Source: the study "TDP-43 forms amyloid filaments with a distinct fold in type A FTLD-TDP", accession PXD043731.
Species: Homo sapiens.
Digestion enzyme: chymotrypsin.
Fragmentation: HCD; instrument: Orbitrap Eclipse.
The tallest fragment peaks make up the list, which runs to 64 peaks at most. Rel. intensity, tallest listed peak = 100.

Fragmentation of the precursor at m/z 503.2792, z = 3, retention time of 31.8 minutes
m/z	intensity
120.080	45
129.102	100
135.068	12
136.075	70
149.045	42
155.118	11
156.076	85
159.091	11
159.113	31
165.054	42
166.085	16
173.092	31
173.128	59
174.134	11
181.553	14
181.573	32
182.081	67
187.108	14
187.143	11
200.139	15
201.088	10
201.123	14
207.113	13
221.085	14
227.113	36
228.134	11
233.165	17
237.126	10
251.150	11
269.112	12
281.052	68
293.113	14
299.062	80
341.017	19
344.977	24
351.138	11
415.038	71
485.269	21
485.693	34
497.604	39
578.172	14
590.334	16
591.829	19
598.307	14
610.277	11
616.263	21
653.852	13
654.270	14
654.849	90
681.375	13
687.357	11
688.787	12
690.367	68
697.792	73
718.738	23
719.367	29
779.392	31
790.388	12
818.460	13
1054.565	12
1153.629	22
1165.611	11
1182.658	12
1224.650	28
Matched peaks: 156.076: y1+ +H | 227.113: y2+ +A | 598.307: y11++ | 654.849: y12++ +L | 690.367: y13++ +A | 200.139: b2+ +KA | 1182.658: b11+ | 591.829: b11++ | 1165.611: b11-NH3+ | 497.604: p-NH3+++ | 228.134: internal GVA
Best candidate: KALERLEGVEGVAH
Posterior probability: 90%
Mods: none | Elemental formula: C65H110N20O21 | Monoisotopic mass: 1506.8154 Da | Error: +0.2 ppm | Explained intensity: 22% | Cleavages seen: 6 of 13 | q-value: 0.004 | Species: Homo sapiens | Neutral mass: 1506.816 Da | Cleavage: one end was not made by the enzyme | Order not shown by the fragments: E4-G11